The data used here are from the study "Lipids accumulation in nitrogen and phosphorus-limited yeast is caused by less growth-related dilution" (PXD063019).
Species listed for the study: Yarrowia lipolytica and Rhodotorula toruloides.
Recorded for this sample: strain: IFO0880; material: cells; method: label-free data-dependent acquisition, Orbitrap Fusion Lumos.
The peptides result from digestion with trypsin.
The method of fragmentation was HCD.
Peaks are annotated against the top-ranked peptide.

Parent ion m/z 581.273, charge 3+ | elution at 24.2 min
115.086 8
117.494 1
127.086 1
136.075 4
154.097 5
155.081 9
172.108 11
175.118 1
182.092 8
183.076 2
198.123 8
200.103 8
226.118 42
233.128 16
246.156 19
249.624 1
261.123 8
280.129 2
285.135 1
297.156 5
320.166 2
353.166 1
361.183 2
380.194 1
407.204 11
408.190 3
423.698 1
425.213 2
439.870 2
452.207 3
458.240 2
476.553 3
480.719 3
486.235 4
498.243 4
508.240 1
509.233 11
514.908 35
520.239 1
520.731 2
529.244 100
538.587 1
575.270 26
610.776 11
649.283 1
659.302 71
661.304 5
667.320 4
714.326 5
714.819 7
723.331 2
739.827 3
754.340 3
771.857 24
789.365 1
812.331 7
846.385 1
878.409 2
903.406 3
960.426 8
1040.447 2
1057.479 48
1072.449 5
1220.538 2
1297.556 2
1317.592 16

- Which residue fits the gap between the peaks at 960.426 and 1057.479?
  Difference 97.053, in line with proline (P) (residue mass 97.053).

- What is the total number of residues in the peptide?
  Length: 16 residues.

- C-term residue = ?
  That is arginine (R).

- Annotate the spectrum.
  - y1, 175.118
- y2, 246.156
- y3, 361.183
- y4, 498.243
- y4²⁺, 249.624
- y5, 661.304
- y6, 789.365
- y7, 846.385
- y7²⁺, 423.698
- y8, 903.406
- y8²⁺, 452.207
- y9, 960.426
- y9²⁺, 480.719
- y10, 1057.479
- y10²⁺, 529.244
- y11, 1220.538
- y11²⁺, 610.776
- y12, 1317.592
- y12²⁺, 659.302
- y13²⁺, 723.331
- y14²⁺, 771.857
- y14³⁺, 514.908
- y15³⁺, 538.587
- b2, 200.103
- b3, 297.156
- b4, 425.213
- y10-NH3, 1040.447
- y10-H2O²⁺, 520.239
- y10-NH3²⁺, 520.731
- y13-H2O²⁺, 714.326
- y13-NH3²⁺, 714.819
- b2-H2O, 182.092
- b2-NH3, 183.076
- b3-NH3, 280.129
- b4-H2O, 407.204
- b4-NH3, 408.190
- b6-H2O, 667.320
- b9-H2O, 878.409
- b14-H2O²⁺, 739.827
- a2, 172.108
- precursor-H2O³⁺, 575.270
- internal PG-CO, 127.086
- internal PG, 155.081
- internal PQ-CO, 198.123
- internal PQ, 226.118
- internal PY-CO, 233.128
- internal PY, 261.123
- internal PQPY, 486.235
- imm(Y), 136.075

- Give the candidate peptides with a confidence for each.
  QAPQPYPGGGQYHDAR
Estimated confidence: confident, 99%
Not ruled out: n/a